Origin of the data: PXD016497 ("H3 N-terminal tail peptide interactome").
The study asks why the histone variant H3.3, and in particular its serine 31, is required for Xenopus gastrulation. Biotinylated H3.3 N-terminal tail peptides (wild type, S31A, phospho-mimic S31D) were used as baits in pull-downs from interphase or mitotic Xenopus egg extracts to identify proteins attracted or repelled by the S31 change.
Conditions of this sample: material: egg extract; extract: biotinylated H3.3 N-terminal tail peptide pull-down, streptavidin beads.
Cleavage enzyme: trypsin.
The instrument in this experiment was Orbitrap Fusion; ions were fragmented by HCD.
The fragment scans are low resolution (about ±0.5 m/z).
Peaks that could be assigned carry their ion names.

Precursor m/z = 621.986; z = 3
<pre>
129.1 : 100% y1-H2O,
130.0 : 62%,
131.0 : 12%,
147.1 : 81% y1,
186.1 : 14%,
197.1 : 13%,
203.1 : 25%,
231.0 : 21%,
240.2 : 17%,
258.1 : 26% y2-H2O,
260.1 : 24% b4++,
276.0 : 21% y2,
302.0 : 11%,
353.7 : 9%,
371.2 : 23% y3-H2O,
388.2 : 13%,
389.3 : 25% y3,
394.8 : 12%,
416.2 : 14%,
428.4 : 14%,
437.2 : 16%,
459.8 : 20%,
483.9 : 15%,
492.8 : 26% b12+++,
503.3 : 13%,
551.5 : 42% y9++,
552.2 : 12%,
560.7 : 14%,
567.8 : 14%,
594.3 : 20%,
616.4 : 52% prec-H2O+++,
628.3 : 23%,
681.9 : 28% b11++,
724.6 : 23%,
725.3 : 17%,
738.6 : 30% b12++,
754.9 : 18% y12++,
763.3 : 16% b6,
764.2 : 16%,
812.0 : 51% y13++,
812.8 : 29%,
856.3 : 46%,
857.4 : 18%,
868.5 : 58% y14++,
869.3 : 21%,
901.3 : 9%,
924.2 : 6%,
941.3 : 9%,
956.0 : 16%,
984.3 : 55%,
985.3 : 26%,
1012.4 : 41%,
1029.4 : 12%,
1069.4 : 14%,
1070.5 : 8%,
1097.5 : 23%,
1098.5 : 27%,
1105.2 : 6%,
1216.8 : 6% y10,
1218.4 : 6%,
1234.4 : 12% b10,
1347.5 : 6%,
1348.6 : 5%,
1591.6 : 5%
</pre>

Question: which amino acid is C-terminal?
K, lysine.

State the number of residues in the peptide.
The peptide is 15 residues long.

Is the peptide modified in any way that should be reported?
The answer is no.

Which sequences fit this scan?
KLNYEDGREEQLLEK
Confidence: secure

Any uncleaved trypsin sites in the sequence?
2, namely after K1 and R8.